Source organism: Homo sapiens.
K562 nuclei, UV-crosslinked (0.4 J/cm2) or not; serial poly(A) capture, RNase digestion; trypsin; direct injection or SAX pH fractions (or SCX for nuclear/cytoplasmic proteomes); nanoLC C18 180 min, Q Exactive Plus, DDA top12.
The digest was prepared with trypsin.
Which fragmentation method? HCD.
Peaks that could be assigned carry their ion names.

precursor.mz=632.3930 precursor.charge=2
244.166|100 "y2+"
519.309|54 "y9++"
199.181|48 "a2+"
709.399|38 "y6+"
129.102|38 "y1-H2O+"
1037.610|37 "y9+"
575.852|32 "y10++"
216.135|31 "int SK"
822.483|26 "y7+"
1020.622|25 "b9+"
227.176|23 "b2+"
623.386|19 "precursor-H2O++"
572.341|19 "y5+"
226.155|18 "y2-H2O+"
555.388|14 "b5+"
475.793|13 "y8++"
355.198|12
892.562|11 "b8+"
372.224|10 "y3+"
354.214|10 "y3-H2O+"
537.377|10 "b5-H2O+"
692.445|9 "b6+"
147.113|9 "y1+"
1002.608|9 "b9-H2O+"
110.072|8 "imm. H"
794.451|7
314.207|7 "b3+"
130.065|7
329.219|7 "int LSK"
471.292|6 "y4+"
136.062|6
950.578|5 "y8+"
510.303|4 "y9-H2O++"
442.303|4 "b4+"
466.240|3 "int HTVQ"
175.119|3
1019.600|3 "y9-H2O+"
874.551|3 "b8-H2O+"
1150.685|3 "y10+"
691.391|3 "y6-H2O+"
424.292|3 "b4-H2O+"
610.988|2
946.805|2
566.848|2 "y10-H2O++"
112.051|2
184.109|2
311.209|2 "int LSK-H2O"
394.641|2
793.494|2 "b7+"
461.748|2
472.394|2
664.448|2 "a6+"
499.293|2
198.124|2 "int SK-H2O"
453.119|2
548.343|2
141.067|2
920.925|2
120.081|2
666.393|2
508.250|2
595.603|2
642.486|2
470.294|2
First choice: ILSKLHTVQPK
Confidence: 99%
Modifications: none
Matched intensity: 91%
Cleavages seen: 10 of 10
Measured neutral mass: 1262.771 Da